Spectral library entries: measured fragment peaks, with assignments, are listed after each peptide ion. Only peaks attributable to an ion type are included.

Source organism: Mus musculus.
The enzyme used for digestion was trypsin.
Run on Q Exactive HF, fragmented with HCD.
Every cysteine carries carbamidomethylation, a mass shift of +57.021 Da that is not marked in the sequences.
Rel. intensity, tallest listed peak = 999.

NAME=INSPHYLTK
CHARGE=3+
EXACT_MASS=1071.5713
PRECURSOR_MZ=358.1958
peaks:
129.102 = 815 (y1-H2O), 130.086 = 797 (y1-NH3), 136.075 = 499 (imm(Y)), 147.112 = 999 (y1), 230.150 = 126 (y2-H2O), 248.159 = 403 (y2), 331.186 = 245 (y5++), 361.244 = 132 (y3),
379.712 = 202 (y6++), 398.182 = 141 (int(PHY)), 436.195 = 103 (int(NSPH)), 511.267 = 108 (int(PHYL)), 524.305 = 331 (y4), 661.366 = 259 (y5), 758.412 = 271 (y6)
$$$$
P(correct): 99%

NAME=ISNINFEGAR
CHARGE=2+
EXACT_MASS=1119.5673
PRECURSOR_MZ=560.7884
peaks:
120.081 = 384 (imm(F)), 158.092 = 172 (y1-NH3), 173.128 = 304 (a2), 175.119 = 708 (y1), 183.112 = 146 (b2-H2O), 200.139 = 307 (int(NI-CO)), 201.122 = 251 (b2), 202.082 = 245 (int(SN)),
228.134 = 107 (int(NI)), 262.116 = 68 (int(NF)), 286.151 = 100 (y3-NH3), 297.156 = 185 (b3-H2O), 303.176 = 528 (y3), 315.165 = 165 (b3), 415.190 = 73 (y4-NH3), 432.218 = 220 (y4),
579.286 = 341 (y5), 676.302 = 145 (y6-NH3), 693.329 = 999 (y6), 806.411 = 364 (y7), 903.436 = 72 (y8-NH3), 920.455 = 427 (y8), 990.464 = 168 (y9-NH3), 1007.487 = 646 (y9)
$$$$
P(correct): 99%